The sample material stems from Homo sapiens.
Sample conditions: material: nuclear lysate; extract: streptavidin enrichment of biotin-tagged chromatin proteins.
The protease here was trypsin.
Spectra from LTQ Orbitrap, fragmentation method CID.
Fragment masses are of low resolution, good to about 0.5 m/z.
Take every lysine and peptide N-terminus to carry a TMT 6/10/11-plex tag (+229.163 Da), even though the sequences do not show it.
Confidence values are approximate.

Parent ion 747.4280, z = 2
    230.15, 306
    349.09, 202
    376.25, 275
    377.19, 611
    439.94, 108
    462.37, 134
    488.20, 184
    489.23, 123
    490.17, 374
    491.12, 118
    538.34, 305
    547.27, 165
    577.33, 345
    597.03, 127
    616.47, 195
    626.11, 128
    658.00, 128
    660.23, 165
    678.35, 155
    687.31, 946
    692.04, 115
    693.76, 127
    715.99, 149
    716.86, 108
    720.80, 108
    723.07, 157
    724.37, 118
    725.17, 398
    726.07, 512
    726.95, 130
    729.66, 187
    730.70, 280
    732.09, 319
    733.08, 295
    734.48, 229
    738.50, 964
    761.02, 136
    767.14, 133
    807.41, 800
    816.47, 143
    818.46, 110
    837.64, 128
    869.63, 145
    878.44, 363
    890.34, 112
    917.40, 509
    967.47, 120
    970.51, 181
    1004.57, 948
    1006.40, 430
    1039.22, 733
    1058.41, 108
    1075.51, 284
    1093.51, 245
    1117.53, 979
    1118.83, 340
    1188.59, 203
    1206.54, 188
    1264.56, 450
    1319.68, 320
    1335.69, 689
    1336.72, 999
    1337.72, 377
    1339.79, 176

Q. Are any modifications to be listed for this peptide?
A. None to report.

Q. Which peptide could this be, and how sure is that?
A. FLSTEAQSLLR
Confidence: near certain

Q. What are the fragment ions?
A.
349.09  a1
377.19  b1
462.37  a2
488.20  y4
490.17  b2
491.12  b2 iso1
577.33  b3
616.47  y5
678.35  b4
687.31  y6
738.50  precursor-H2O++
807.41  b5
816.47  y7
878.44  b6
917.40  y8
1004.57  y9
1006.40  b7
1075.51  b8-H2O
1093.51  b8
1117.53  y10
1188.59  b9-H2O
1206.54  b9
1319.68  b10

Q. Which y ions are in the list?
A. y4, y5, y6, y7, y8, y9 and y10.

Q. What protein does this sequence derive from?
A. Ribosomal protein S6 kinase alpha-1 (RPS6KA1, Q15418), residues 284 to 294.

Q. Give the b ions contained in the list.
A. b1, b2, b3, b4, b5, b6, b7, b8, b9 and b10.

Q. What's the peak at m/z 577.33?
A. Ion b3 is the peak at m/z 577.33: the first 3 residues (FLS), charge 1+.